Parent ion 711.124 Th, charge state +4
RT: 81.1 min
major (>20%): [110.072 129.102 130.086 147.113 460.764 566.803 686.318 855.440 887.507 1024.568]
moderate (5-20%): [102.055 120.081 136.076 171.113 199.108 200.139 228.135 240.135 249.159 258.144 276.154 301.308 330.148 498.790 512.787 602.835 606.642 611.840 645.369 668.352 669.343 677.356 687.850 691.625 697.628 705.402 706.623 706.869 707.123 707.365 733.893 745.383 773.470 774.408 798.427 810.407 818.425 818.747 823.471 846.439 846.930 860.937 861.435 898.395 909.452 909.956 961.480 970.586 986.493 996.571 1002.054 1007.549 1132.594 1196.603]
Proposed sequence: YLQRIVNHPTMLQDPDVREFLEK
Probability correct: 99%
Also possible: none
Modifications: none | Molecular formula: C127H201N35O37S | Calculated monoisotopic mass: 2840.4643 Da | Matched intensity: 80% | Cleavages seen: 12 of 22 | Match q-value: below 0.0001 | Protein match: Sorting nexin-1 (Snx1, Q9WV80) | Residues: 245-267 | Organism: Mus musculus
Annotation: E immonium (102.055), H immonium (110.072), F immonium (120.081), y(1)-H2O (129.102), y(1)-NH3 (130.086), Y immonium (136.076), y(1) (147.113), internal PT-CO (171.113), internal PT (199.108), a(2) (249.159), y(2)-H2O (258.144), y(2) (276.154), internal PTM (330.148), y(7)++ (460.764), b(8)++ (512.787), y(9)++ (566.803), b(10)-H2O++ (602.835), y(15)+++ (606.642), b(10)++ (611.840), b(11)-H2O++ (668.352), b(11)++ (677.356), internal PTMLQD (686.318), parent-H2O++++ (706.623), parent-NH3++++ (706.869), parent-NH3++++ M+1 (707.123), b(12)++ (733.893), b(6) (773.470), y(13)++ (810.407), b(20)+++ (818.425), b(14)-H2O++ (846.439), b(14)-NH3++ (846.930), b(14)++ (855.440), y(14)++ (860.937), y(14)++ M+1 (861.435), b(7) (887.507), y(15)++ (909.452), y(15)++ M+1 (909.956), b(16)++ (961.480), a(8) (996.571), b(8)-NH3 (1007.549), b(8) (1024.568), y(9) (1132.594)

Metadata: Derived from Mus musculus. Conditions of this sample: strain: C57BL/10J; extract: SDS lysate, MED FASP LysC and trypsin digest. Protease used: trypsin. Acquired on Q Exactive HF with HCD.